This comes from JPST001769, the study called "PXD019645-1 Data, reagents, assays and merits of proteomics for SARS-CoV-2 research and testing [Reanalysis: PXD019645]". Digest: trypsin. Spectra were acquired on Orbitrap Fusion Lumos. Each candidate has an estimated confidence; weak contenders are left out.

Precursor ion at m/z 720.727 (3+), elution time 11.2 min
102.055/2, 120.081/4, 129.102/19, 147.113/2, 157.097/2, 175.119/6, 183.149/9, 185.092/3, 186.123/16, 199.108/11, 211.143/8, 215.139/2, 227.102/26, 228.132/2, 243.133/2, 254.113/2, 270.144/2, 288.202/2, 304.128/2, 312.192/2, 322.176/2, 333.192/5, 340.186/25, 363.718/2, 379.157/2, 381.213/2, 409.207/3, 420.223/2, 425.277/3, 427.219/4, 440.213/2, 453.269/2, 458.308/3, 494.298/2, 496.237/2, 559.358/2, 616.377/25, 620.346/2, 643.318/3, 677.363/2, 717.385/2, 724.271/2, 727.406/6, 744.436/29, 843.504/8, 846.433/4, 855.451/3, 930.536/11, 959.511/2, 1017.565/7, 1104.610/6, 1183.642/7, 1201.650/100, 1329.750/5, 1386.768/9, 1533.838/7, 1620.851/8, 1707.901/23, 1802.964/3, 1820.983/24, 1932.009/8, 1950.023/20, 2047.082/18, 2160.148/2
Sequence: LPELSSFGKPSSSVQGTGLIR (confident)
Elemental formula: C95H158N26O31 | Monoisotopic mass: 2159.1586 Da | Intensity explained: 86% | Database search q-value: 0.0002 | Measured neutral mass: 2159.159 Da
Ion assignments:
- immonium E, 102.055
- immonium F, 120.081
- int PS-CO, 157.097
- y1, 175.119
- a2, 183.149
- int PS, 185.092
- int GK, 186.123
- int PE-CO, 199.108
- b2, 211.143
- int EL-CO, 215.139
- int PE, 227.102
- int VQ, 228.132
- int EL, 243.133
- y2, 288.202
- a3, 312.192
- b3-H2O, 322.176
- int FGK, 333.192
- b3, 340.186
- y7-H2O++, 363.718
- int SFGK, 420.223
- a4, 425.277
- int PELS, 427.219
- b4, 453.269
- y4, 458.308
- y5, 559.358
- y6, 616.377
- y7-NH3, 727.406
- y7, 744.436
- y8, 843.504
- y9, 930.536
- b9, 959.511
- y10, 1017.565
- y12-H2O, 1183.642
- y12, 1201.650
- y13, 1329.750
- y14, 1386.768
- y15, 1533.838
- y17, 1707.901
- y18-H2O, 1802.964
- y18, 1820.983
- y19-H2O, 1932.009
- y19, 1950.023
- y20, 2047.082